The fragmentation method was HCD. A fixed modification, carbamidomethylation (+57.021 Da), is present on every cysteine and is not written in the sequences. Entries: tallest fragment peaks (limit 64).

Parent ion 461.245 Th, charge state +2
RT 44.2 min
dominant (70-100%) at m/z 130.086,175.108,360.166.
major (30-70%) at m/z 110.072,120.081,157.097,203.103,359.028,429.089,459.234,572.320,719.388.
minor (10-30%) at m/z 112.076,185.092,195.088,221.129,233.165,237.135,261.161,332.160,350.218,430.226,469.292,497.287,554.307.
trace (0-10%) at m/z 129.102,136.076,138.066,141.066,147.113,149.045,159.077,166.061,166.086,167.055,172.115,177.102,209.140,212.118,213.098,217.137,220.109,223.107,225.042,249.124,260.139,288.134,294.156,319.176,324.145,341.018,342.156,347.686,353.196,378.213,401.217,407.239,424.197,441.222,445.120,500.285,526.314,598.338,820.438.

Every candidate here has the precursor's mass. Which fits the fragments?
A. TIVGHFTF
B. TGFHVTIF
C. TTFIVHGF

The answer is C, TTFIVHGF. The matched b and y ions number 2 for A, 3 for B and 8 for C.

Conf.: firm, 99%
Matched peaks: 166.086 -> y1+ | 223.107 -> y2+ | 360.166 -> y3+ | 459.234 -> y4+ | 572.320 -> y5+ | 719.388 -> y6+ | 820.438 -> y7+ | 203.103 -> b2+ | 342.156 -> y3-H2O+ | 441.222 -> y4-H2O+ | 185.092 -> b2-H2O+ | 332.160 -> b3-H2O+ | 175.108 -> a2+ | 195.088 -> internal-HG | 209.140 -> internal-VH-CO | 221.129 -> internal-TF-CO | 233.165 -> internal-FI-CO | 237.135 -> internal-VH | 249.124 -> internal-TF | 261.161 -> internal-FI | 294.156 -> internal-VHG | 350.218 -> internal-IVH | 407.239 -> internal-IVHG | 497.287 -> internal-FIVH | 110.072 -> immonium H | 120.081 -> immonium F